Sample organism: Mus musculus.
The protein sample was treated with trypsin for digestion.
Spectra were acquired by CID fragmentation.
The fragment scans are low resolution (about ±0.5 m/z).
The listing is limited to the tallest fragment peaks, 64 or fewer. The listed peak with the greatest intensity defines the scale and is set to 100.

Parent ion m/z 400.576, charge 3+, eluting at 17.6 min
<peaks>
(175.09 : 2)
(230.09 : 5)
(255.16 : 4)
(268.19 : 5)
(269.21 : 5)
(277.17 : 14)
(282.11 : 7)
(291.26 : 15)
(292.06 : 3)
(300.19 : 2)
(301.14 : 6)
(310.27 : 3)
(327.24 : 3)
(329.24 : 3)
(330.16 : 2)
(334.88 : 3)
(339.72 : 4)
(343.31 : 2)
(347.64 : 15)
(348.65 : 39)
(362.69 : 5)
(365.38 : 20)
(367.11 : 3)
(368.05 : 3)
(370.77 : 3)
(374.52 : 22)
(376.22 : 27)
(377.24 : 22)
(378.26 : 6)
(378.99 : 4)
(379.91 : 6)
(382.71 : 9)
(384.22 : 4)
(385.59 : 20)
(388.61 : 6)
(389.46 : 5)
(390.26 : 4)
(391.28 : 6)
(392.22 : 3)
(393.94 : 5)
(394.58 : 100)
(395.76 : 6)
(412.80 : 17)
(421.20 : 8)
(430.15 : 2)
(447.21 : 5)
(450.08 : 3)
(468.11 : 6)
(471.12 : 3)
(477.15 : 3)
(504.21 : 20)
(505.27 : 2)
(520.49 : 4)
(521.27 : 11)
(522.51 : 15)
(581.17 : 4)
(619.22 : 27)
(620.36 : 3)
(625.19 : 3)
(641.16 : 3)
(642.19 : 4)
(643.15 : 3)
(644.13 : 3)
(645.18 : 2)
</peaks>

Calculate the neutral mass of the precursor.
Applying (m/z − 1.00728) × 3 yields 1198.706 Da.

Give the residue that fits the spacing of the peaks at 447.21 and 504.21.
A difference of 57.00 is observed; it matches glycine (G), residue mass 57.02.

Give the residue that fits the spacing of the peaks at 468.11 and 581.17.
The distance between the peaks is 113.06, which fits the residue mass of leucine or isoleucine (L/I), 113.08.

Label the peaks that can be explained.
| m/z | ion |
|---|---|
| 376.22 | y1 |
| 447.21 | y2 |
| 504.21 | y3 |
| 619.22 | y4 |
| 367.11 | b1 |
| 468.11 | b2 |
| 581.17 | b3 |
| 291.26 | b3++ |
| 348.65 | b4++ |
| 412.80 | b6++ |
| 394.58 | parent-H2O+++ |
| 505.27 | y3 isotope |
| 620.36 | y4 isotope |

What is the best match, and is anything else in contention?
1) [+229.1629]-HTLDGAK[+229.1629] (prob. 99%)

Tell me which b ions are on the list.
b1, b2, b3, b4 and b6.